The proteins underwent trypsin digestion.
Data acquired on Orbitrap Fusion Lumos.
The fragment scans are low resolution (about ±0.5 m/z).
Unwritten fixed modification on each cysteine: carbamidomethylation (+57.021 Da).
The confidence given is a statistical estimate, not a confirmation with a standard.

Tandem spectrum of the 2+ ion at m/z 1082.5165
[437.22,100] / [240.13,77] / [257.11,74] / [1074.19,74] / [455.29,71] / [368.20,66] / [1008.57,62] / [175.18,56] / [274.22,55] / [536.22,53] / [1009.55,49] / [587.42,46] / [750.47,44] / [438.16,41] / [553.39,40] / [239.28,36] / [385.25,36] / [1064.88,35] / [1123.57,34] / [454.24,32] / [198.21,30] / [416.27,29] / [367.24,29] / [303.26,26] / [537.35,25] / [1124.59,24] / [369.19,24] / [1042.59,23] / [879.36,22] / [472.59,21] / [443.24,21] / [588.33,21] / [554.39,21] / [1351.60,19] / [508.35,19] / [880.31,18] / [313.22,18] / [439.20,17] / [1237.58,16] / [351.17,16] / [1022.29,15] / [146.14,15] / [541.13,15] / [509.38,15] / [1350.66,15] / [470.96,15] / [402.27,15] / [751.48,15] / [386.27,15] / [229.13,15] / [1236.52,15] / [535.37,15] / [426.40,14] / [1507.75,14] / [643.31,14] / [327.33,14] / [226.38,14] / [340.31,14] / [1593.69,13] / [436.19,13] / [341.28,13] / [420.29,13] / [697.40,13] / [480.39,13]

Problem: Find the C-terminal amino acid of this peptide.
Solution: Arginine [R].

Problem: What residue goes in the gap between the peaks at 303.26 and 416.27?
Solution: The spacing of 113.01 matches leucine or isoleucine (L/I), whose residue mass is 113.08.

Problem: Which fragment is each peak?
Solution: 175.18: y_1 +R; 303.26: y_2 +Q; 416.27: y_3 +L; 587.42: y_5 +GN; 750.47: y_6 +Y; 879.36: y_7 +E; 1008.57: y_8 +E; 1123.57: y_9 +D; 1236.52: y_10 +L; 1350.66: y_11 +N; 1593.69: y_14 +SGV; 257.11: b_2 +QQ; 385.25: b_3 +Q; 240.13: b_2-NH3; 367.24: b_3-H2O; 368.20: b_3-NH3; 454.24: b_4-H2O; 455.29: b_4-NH3; 697.40: b_7-H2O; 229.13: a_2; 553.39: b_5-H2O or y_9-H2O++; 588.33: y_5 iso1; 751.48: y_6 iso1; 1009.55: y_8 iso1; 1124.59: y_9 iso1

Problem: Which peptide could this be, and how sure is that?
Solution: QQQSVSGVNLDEEYGNLQR, 0.99

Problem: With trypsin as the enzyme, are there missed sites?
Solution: Zero missed sites.

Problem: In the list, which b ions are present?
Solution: b2 and b3.

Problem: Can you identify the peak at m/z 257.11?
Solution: The peak at m/z 257.11 belongs to b_2, i.e. the first 2 residues (QQ), charge 1+.